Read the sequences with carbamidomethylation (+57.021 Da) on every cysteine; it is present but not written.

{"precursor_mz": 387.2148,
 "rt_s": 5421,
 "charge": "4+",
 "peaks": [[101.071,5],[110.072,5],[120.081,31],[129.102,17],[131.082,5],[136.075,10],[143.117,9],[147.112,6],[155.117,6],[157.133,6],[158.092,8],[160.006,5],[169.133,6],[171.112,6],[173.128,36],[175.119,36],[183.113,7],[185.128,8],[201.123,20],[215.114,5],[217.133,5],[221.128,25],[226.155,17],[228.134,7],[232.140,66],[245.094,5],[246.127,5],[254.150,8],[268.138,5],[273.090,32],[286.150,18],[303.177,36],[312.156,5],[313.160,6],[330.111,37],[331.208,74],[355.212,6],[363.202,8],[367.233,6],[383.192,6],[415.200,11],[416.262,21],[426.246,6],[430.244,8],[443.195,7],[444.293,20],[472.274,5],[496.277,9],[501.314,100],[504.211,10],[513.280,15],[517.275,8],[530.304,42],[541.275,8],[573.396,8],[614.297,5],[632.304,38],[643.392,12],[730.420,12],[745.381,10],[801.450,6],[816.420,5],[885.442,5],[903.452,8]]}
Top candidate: KPFGSDLASLNIQR, 50%; or KPFGSDLASINIQR, 50%
The I/L forms fit the peaks equally well.
Peak identities under the best match: 101.071 is immonium Q, 120.081 is immonium F, 158.092 is y1-NH3, 175.119 is y1, 226.155 is b2, 286.150 is y2-NH3, 303.177 is y2, 355.212 is b3-H2O, 416.262 is y3, 430.244 is b4, 504.211 is int(PFGSD), 513.280 is y4-NH3, 517.275 is b5, 530.304 is y4, 614.297 is b6-H2O, 632.304 is b6, 643.392 is y5, 730.420 is y6, 745.381 is b7, 801.450 is y7, 816.420 is b8, 885.442 is b9-H2O, 903.452 is b9

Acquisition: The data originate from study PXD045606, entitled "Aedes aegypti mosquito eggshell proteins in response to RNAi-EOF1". The sample is from Aedes aegypti aegypti. The sample was digested using trypsin. The data come from Q Exactive Plus.